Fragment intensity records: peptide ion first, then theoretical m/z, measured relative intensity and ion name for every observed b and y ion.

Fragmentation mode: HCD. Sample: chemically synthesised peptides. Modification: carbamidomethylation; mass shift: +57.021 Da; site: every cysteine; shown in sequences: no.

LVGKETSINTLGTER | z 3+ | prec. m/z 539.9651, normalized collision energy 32
• 175.119 10 "y1"
• 203.108 1 "y3++"
• 213.160 17 "b2"
• 231.619 1 "y4++"
• 270.181 1 "b3"
• 288.161 2 "y5++"
• 304.162 2 "y2"
• 314.687 1 "b6++"
• 338.685 1 "y6++"
• 358.203 1 "b7++"
• 395.706 1 "y7++"
• 398.276 1 "b4"
• 405.209 7 "y3"
• 414.745 1 "b8++"
• 452.248 1 "y8++"
• 462.231 100 "y4"
• 471.766 3 "b9++"
• 495.764 1 "y9++"
• 522.290 5 "b10++"
• 527.319 2 "b5"
• 575.315 34 "y5"
• 628.366 2 "b6"
• 674.857 1 "y12++"
• 676.362 20 "y6"
• 703.368 11 "y13++"
• 715.398 13 "b7"
• 752.902 4 "y14++"
• 790.405 21 "y7"
• 828.483 8 "b8"
• 903.489 2 "y8"
• 942.525 4 "b9"
• 990.521 2 "y9"
• 1043.573 2 "b10"
• 1091.569 3 "y10"
• 1220.612 3 "y11"

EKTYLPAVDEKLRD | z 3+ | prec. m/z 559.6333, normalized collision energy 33
• 134.045 1 "y1"
• 258.145 8 "b2"
• 266.166 2 "y4++"
• 290.146 3 "y2"
• 318.174 1 "b5++"
• 330.687 7 "y5++"
• 359.193 4 "b3"
• 366.700 1 "b6++"
• 388.201 7 "y6++"
• 402.219 1 "b7++"
• 403.230 8 "y3"
• 437.735 8 "y7++"
• 473.254 4 "y8++"
• 521.780 100 "y9++"
• 531.325 7 "y4"
• 578.322 22 "y10++"
• 635.340 3 "b5"
• 659.854 6 "y11++"
• 660.367 14 "y5"
• 710.378 10 "y12++"
• 774.425 1 "y13++"
• 775.394 22 "y6"
• 803.430 3 "b7"
• 874.463 10 "y7"
• 902.498 1 "b8"
• 945.500 7 "y8"
• 1017.525 1 "b9"
• 1042.553 28 "y9"
• 1155.637 2 "y10"

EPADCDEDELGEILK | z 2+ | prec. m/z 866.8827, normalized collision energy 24
• 147.113 43 "y1"
• 227.103 5 "b2"
• 260.197 65 "y2"
• 298.140 3 "b3"
• 373.281 56 "y3"
• 413.167 3 "b4"
• 502.324 16 "y4"
• 559.345 100 "y5"
• 573.197 2 "b5"
• 660.803 27 "y11++"
• 672.429 47 "y6"
• 688.224 1 "b6"
• 718.316 23 "y12++"
• 753.835 19 "y13++"
• 801.472 28 "y7"
• 802.361 33 "y14++"
• 817.267 1 "b7"
• 916.499 53 "y8"
• 932.294 4 "b8"
• 1045.541 41 "y9"
• 1061.336 2 "b9"
• 1160.568 68 "y10"
• 1174.421 3 "b10"
• 1231.442 1 "b11"
• 1320.599 37 "y11"
• 1360.484 6 "b12"
• 1435.626 19 "y12"
• 1473.569 3 "b13"
• 1506.663 14 "y13"
• 1586.653 1 "b14"
• 1603.716 1 "y14"

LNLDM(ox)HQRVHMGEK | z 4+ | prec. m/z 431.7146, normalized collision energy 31
• 147.113 65 "y1"
• 201.097 8 "y5+++"
• 228.134 44 "b2"
• 276.155 11 "y2"
• 301.142 3 "y5++"
• 333.177 25 "y3"
• 374.526 9 "y9+++"
• 375.194 3 "b9+++"
• 423.538 20 "y10+++"
• 428.727 10 "y7++"
• 461.880 20 "y11+++"
• 464.217 33 "y4"
• 492.756 42 "y8++"
• 499.575 54 "y12+++"
• 526.582 23 "b13+++"
• 537.589 17 "y13+++"
• 561.285 47 "y9++"
• 562.287 15 "b9++"
• 601.276 13 "y5"
• 634.803 33 "y10++"
• 692.316 100 "y11++"
• 700.345 6 "y6"
• 748.858 7 "y12++"
• 984.504 5 "y8"

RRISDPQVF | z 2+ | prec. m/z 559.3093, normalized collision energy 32
• 166.086 6 "y1"
• 265.155 6 "y2"
• 313.210 2 "b2"
• 314.680 73 "b5++"
• 363.206 6 "b6++"
• 393.213 2 "y3"
• 427.236 37 "b7++"
• 476.770 15 "b8++"
• 490.266 52 "y4"
• 513.326 3 "b4"
• 628.353 100 "b5"
• 853.464 5 "b7"

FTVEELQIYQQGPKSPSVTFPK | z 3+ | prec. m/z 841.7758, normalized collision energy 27
• 147.113 12 "y1"
• 244.166 75 "y2"
• 249.123 62 "b2"
• 348.192 6 "b3"
• 391.234 12 "y3"
• 477.234 21 "b4"
• 492.282 12 "y4"
• 544.311 4 "y10++"
• 572.822 9 "y11++"
• 606.277 20 "b5"
• 636.851 8 "y12++"
• 700.880 22 "y13++"
• 719.361 15 "b6"
• 775.435 19 "y7"
• 782.412 100 "y14++"
• 831.430 6 "b14++"
• 838.954 82 "y15++"
• 847.420 11 "b7"
• 862.467 6 "y8"
• 902.983 89 "y16++"
• 959.525 74 "y17++"
• 960.504 46 "b8"
• 1016.523 6 "b18++"
• 1024.047 63 "y18++"
• 1087.615 10 "y10"
• 1088.568 98 "y19++"
• 1138.102 48 "y20++"
• 1140.581 8 "b20++"
• 1144.636 15 "y11"
• 1188.626 12 "y21++"

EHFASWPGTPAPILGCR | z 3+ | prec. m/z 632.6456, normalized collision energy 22
• 175.119 2 "y1"
• 267.109 8 "b2"
• 335.150 1 "y2"
• 358.200 62 "y6++"
• 379.666 1 "b6++"
• 392.171 12 "y3"
• 393.718 1 "y7++"
• 414.177 6 "b3"
• 428.193 4 "b7++"
• 442.245 100 "y8++"
• 456.704 7 "b8++"
• 485.214 9 "b4"
• 492.768 8 "y9++"
• 505.255 9 "y4"
• 507.227 31 "b9++"
• 555.754 7 "b10++"
• 569.805 17 "y11++"
• 572.246 4 "b5"
• 591.272 12 "b11++"
• 618.339 4 "y5"
• 639.799 2 "b12++"
• 662.845 1 "y12++"
• 696.341 3 "b13++"
• 715.392 71 "y6"
• 752.883 1 "b14++"
• 758.326 30 "b6"
• 786.429 10 "y7"
• 883.482 74 "y8"
• 912.400 13 "b8"
• 984.530 2 "y9"
• 1013.448 25 "b9"
• 1041.551 3 "y10"
• 1138.604 1 "y11"
• 1181.537 6 "b11"